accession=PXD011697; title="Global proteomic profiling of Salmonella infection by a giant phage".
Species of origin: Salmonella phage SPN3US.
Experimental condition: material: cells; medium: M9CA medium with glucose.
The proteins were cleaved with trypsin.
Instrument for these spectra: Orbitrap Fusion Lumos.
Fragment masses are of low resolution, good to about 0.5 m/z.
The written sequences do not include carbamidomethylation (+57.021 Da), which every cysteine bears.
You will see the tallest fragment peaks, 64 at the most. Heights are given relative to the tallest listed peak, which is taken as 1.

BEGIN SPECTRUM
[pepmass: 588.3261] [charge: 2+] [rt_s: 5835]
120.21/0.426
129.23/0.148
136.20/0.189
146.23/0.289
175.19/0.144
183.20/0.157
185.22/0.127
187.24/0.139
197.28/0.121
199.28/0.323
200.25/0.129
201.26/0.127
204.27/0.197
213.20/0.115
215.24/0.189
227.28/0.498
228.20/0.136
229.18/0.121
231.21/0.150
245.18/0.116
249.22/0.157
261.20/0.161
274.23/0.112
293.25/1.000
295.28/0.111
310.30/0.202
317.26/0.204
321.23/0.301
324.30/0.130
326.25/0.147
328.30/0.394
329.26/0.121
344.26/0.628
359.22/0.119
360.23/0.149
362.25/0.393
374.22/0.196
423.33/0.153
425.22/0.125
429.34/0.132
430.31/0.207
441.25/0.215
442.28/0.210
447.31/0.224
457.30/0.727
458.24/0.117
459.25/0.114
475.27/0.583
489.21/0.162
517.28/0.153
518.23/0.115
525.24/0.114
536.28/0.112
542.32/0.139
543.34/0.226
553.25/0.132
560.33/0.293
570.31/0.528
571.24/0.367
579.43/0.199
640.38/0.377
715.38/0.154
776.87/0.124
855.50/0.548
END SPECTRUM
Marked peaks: y2+ +NK (261.20); y3+ +T (362.25); y4+ +L (475.27); b3+ +QAQ (328.30); b4+ +L (441.25); b2-NH3+ (183.20); b3-H2O+ (310.30); b4-H2O+ (423.33); b5-H2O+ (536.28); precursor-H2O++ (579.43)
Proposed peptide: QAQLLM[Oxidation]LTNK (0.99)
PTMs: oxidation on M6 | Formula: C50H90N14O16S | Calculated mass: 1174.6380 Da